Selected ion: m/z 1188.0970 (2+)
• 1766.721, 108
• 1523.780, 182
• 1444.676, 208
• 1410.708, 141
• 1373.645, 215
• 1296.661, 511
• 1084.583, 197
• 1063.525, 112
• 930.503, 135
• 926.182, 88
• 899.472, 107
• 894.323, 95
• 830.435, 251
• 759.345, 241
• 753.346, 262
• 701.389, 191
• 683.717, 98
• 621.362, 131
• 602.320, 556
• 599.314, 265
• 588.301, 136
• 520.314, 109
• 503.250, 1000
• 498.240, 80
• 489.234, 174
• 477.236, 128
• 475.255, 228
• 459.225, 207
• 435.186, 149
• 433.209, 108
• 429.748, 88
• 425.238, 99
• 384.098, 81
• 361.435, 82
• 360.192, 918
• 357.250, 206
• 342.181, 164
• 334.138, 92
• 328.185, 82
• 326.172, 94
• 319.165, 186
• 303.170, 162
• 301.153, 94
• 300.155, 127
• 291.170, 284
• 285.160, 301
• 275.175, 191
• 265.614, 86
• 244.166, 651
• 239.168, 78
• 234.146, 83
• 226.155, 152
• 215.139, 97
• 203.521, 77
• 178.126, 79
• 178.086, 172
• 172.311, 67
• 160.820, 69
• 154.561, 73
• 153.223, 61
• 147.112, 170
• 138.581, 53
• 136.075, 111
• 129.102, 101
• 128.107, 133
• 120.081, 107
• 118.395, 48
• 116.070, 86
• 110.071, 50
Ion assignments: imm. H 110.071 | imm. F 120.081 | y1-18 129.102 | imm. Y 136.075 | y1 147.112 | a1 178.086 | y2 234.146 | a2 291.170 | b2-18 301.153 | b2 319.165 | int(PDL) 326.172 | int(DLV) 328.185 | int(GFE) 334.138 | int(PDLV) 425.238 | int(GFEV) 433.209 | int(TGFE) 435.186 | b4-18 459.225 | b4 477.236 | y5 599.314 | b6 753.346 | y6 759.345 | y9 1084.583 | y11 1296.661 | y12 1410.708 | y13 1523.780
Top hit: [+42.0106]-YLTGFEVLNPDLVIC[+57.0215]HLDSK
Match probability: 0.90
PTMs: acetylation on the N-terminus and carbamidomethylation on C15; Explained intensity: 34%; Bonds covered: 11 of 19; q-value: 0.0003; From protein: DNA-directed RNA polymerase subunit alpha (rpoA, A0A2G8I966); Taxon: Prevotella intermedia; Order not fixed by the main ion series: Y1-L2, T3-G4, F5-E6, P10-D11, L12-I14, H16-D18

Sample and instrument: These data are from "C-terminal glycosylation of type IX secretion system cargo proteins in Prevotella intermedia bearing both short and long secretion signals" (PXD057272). Sample source (organism): Prevotella intermedia ATCC 25611 = DSM 20706. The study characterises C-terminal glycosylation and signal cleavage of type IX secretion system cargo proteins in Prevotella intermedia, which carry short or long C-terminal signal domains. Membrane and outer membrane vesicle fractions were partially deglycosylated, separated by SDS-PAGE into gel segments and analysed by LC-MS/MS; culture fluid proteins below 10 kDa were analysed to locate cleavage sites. Sample conditions: strain: ATCC 25611; medium: brain-heart infusion and tryptic soy broth with hemin, vitamin K and cysteine; time: 24 h growth. enzyme=trypsin. Mass spectrometer: Orbitrap Fusion Lumos.